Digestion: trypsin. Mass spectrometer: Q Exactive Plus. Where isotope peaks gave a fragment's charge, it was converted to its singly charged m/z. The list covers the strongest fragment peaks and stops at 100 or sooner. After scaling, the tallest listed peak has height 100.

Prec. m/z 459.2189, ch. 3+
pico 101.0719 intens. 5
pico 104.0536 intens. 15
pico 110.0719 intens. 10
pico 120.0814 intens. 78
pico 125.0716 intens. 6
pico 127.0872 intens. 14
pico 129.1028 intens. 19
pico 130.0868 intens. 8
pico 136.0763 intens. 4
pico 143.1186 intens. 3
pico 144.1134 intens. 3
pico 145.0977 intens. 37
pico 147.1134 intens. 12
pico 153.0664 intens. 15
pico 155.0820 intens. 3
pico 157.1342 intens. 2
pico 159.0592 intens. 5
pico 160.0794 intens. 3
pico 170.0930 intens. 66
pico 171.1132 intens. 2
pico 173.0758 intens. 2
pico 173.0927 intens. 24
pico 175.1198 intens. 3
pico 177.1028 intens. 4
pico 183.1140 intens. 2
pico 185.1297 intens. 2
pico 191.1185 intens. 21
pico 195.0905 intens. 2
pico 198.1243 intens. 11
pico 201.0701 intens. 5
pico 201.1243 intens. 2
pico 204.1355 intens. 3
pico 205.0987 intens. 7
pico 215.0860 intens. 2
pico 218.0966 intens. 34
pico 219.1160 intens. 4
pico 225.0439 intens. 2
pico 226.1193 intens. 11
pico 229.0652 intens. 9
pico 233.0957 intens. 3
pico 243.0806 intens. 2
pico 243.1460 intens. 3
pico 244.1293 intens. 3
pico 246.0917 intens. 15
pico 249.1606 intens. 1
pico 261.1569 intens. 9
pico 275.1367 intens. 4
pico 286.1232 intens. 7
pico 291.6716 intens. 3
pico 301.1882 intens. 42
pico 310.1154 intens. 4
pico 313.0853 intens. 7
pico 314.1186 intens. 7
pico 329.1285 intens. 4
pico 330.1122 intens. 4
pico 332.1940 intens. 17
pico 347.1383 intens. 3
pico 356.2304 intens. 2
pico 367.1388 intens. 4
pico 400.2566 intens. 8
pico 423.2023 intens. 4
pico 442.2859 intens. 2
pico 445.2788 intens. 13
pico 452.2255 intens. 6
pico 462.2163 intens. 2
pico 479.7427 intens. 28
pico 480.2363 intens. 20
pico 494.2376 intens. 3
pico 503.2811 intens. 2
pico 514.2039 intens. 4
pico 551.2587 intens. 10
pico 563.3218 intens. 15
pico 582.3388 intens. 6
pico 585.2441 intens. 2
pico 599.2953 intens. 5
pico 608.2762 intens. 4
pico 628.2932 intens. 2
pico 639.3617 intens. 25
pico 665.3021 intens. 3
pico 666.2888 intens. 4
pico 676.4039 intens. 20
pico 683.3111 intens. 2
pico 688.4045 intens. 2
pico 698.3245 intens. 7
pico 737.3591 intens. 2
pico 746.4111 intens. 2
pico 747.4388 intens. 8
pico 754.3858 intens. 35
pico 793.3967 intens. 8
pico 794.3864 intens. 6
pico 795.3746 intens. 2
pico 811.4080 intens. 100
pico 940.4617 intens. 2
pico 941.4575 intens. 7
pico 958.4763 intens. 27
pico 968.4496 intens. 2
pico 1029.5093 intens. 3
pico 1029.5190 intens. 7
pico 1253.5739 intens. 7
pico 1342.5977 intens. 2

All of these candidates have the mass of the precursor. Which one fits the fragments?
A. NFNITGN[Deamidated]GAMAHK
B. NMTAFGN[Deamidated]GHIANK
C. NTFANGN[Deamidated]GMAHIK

Selected: B, NMTAFGN[Deamidated]GHIANK. Matched b and y ions per candidate: 1 for A, 14 for B and 1 for C.

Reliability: 99%
Identified fragments: 104.0536 [imm(M)] | 110.0719 [imm(H)] | 120.0814 [imm(F)] | 129.1028 [y1-H2O] | 130.0868 [y1-NH3] | 145.0977 [internal-TA-CO] | 147.1134 [y1] | 155.0820 [internal-TA-H2O] | 157.1342 [internal-IA-CO] | 173.0927 [internal-TA] | 177.1028 [internal-FG-CO] | 185.1297 [internal-IA] | 195.0905 [internal-GH] | 205.0987 [internal-FG] | 215.0860 [internal-MT-H2O] | 218.0966 [a2] | 229.0652 [b2-NH3] | 233.0957 [internal-MT] | 243.1460 [y2-H2O] | 244.1293 [y2-NH3] | 246.0917 [b2] | 261.1569 [y2] | 291.6716 [y5 2+] | 310.1154 [internal-N[Deamidated]GH] | 329.1285 [b3-H2O] | 330.1122 [b3-NH3] | 332.1940 [y3] | 347.1383 [b3] | 367.1388 [internal-GN[Deamidated]GH] | 423.2023 [internal-N[Deamidated]GHI] | 445.2788 [y4] | 479.7427 [y9 2+] | 582.3388 [y5] | 639.3617 [y6] | 737.3591 [y7-NH3] | 754.3858 [y7] | 794.3864 [y8-NH3] | 811.4080 [y8] | 941.4575 [y9-NH3] | 958.4763 [y9] | 1029.5093 [y10]